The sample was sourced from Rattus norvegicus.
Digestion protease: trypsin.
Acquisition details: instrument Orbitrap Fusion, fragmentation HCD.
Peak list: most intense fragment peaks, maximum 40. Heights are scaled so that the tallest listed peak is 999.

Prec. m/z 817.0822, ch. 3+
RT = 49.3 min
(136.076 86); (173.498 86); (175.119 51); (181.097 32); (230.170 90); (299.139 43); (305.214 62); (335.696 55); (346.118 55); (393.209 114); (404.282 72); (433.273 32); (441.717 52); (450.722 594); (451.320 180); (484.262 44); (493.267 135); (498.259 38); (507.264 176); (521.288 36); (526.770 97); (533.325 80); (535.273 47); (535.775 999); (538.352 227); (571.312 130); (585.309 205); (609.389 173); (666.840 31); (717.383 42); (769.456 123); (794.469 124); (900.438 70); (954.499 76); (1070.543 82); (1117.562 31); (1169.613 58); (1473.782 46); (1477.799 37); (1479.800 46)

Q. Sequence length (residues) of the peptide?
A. It contains 16 residues.

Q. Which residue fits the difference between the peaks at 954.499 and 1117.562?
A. Taking the difference yields 163.063, in agreement with tyrosine (Y), residue mass 163.063.

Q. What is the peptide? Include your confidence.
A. (tmtpro)-VEHDDLGVYYC(cam)GQASK(tmtpro) (prob. 99%)

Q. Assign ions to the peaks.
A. 136.076 immonium Y, 305.214 intact tag, 335.696 b3^2, 346.118 int(C(cam)GQ), 393.209 b4^2, 404.282 b1, 441.717 b5-H2O^2, 450.722 b5^2, 451.320 y1, 498.259 b6-H2O^2, 507.264 b6^2, 526.770 b7-H2O^2, 533.325 b2, 535.775 b7^2, 538.352 y2, 585.309 b8^2, 609.389 y3, 666.840 b9^2, 794.469 y5, 900.438 b5, 954.499 y6, 1070.543 b7, 1117.562 y7, 1169.613 b8